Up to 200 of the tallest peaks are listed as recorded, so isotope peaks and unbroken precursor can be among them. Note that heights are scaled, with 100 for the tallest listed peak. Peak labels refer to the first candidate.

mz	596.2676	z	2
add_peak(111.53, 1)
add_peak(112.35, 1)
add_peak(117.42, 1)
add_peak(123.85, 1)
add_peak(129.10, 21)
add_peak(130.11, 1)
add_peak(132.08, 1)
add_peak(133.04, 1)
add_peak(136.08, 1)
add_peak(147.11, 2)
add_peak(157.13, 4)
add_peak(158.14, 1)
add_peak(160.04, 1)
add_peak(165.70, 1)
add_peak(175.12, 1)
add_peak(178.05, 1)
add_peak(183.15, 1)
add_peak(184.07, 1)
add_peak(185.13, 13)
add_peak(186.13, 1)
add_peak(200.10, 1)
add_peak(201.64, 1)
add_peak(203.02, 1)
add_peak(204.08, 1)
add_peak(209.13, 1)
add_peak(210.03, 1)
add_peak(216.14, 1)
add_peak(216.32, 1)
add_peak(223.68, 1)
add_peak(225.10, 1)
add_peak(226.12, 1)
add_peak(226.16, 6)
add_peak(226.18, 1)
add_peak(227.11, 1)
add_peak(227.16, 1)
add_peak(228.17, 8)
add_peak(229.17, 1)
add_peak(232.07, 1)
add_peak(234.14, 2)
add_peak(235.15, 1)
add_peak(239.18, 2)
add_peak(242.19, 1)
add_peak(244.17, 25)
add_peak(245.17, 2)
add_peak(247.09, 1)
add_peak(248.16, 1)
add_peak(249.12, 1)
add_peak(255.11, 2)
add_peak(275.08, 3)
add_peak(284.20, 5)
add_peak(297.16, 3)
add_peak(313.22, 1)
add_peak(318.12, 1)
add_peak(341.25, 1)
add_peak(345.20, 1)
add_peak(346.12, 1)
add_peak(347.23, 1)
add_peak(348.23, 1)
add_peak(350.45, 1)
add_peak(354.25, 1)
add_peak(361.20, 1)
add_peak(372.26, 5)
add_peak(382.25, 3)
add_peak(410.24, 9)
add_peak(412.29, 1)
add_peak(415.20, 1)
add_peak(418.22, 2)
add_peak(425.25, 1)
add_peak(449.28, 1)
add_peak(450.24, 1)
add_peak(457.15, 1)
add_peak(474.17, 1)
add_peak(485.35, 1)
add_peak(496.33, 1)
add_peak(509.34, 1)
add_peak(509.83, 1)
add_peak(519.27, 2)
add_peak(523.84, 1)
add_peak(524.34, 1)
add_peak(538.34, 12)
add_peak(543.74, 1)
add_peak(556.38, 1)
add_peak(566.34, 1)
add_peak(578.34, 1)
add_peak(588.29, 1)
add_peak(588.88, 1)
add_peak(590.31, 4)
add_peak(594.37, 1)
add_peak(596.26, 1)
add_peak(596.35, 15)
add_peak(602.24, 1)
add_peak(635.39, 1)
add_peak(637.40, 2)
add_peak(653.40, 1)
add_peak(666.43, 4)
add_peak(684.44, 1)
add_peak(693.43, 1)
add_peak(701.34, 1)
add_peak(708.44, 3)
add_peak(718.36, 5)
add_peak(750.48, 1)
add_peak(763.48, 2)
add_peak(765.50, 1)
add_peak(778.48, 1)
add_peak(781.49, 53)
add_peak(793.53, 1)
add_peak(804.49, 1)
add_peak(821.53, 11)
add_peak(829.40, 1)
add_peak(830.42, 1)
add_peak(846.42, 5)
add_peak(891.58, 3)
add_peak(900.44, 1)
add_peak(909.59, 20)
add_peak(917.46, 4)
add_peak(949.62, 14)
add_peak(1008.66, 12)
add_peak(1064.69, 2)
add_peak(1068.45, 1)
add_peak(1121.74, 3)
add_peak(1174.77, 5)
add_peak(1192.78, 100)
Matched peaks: 133.04 immonium C(cam), 175.12 y1, 247.09 a3, 275.08 b3, 318.12 a4, 346.12 b4, 361.20 y2, 415.20 y7-NH3^2+, 418.22 y3, 457.15 b5-NH3, 474.17 b5, 519.27 y4, 590.31 y5, 701.34 y6-NH3, 718.36 y6, 829.40 y7-NH3, 846.42 y7, 900.44 y8-NH3, 917.46 y8
Match: GGC[Carbamidomethyl]AQQATGWR
Estimated probability: 90%
Mods: carbamidomethylation on C3 | Precursor error: -3.7 ppm | Explained intensity: 7% | Measured neutral mass: 1190.521 Da | Order not shown by the fragments: G1-C3

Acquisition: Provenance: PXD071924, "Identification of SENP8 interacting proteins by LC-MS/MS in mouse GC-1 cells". The biological material was derived from Mus musculus. Sample details: strain: GC-1 spermatogonial cell line; material: cell lysate; genotype: Flag-SENP8 overexpression; extract: anti-Flag immunoprecipitation, in-gel digest. The peptides come from proteins digested with trypsin. Measured on Orbitrap Fusion Lumos. The peak lists were processed by MaxQuant, which moves fragments of known charge to their 1+ m/z.